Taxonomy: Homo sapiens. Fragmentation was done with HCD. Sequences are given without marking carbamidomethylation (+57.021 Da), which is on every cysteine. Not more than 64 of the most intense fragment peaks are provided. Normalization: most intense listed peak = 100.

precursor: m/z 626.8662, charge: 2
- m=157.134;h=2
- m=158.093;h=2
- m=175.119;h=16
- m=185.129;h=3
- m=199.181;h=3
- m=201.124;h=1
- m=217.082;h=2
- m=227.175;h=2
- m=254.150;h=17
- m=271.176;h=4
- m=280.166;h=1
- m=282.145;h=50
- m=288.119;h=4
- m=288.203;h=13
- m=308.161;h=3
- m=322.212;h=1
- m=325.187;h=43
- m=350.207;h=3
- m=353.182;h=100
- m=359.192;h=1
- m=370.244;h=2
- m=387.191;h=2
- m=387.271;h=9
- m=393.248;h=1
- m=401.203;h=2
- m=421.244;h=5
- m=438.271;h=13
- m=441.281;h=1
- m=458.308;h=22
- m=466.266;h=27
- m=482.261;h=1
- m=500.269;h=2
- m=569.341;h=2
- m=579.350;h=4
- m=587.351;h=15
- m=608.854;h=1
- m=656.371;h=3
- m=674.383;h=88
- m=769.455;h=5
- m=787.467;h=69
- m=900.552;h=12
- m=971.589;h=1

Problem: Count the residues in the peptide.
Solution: Its length is 12 residues.

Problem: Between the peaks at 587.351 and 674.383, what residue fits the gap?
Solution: The two peaks differ by 87.032; this matches serine (S), residue mass 87.032.

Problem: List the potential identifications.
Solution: (pyro)-QGLALLSEAVLR
Certainty: 99%

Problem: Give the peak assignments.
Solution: 157.134 (internal LA-CO); 158.093 (y1-NH3+); 175.119 (y1+); 185.129 (internal LA); 199.181 (internal LL-CO); 201.124 (internal LS); 217.082 (internal SE); 227.175 (internal LL); 254.150 (a3+); 271.176 (y2-NH3+); 282.145 (b3+); 288.119 (internal SEA); 288.203 (y2+); 325.187 (a4+); 353.182 (b4+); 370.244 (y3-NH3+); 387.271 (y3+); 401.203 (internal LSEA); 438.271 (a5+); 441.281 (y4-NH3+); 458.308 (y4+); 466.266 (b5+); 569.341 (y5-H2O+); 579.350 (b6+); 587.351 (y5+); 656.371 (y6-H2O+); 674.383 (y6+); 769.455 (y7-H2O+); 787.467 (y7+); 900.552 (y8+); 971.589 (y9+)

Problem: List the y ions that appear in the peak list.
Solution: y1, y2, y3, y4, y5, y6, y7, y8 and y9.

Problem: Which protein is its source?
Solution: Erythropoietin (EPO, P01588), residues 92 to 103.